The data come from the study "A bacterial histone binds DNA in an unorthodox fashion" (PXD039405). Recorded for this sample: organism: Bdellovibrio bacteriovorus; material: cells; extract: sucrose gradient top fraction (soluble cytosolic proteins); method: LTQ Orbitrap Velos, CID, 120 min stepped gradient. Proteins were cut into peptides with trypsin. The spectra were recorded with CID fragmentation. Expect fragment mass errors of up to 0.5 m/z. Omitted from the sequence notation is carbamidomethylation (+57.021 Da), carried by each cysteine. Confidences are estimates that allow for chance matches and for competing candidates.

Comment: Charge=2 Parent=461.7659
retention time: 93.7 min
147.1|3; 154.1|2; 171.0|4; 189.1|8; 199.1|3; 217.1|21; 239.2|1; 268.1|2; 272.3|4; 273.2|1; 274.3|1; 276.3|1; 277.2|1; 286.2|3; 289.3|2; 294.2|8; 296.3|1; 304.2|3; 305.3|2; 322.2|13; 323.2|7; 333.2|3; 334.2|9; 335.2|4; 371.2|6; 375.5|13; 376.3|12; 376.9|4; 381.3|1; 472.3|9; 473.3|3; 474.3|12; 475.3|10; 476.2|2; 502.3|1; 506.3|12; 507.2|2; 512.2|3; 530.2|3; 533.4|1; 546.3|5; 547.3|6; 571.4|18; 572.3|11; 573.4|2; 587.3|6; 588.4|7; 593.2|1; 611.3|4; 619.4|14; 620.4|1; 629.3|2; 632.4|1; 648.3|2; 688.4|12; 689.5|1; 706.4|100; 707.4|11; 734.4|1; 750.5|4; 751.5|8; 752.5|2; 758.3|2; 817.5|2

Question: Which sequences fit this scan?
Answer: SESLIVFK (0.99)

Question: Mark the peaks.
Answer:
147.1 → y1
294.2 → y2
506.3 → y4
619.4 → y5
706.4 → y6
217.1 → b2
304.2 → b3
530.2 → b5
629.3 → b6
688.4 → y6-H2O
817.5 → y7-H2O
199.1 → b2-H2O
286.2 → b3-H2O
512.2 → b5-H2O
611.3 → b6-H2O
189.1 → a2
507.2 → y4 13C
620.4 → y5 13C
707.4 → y6 13C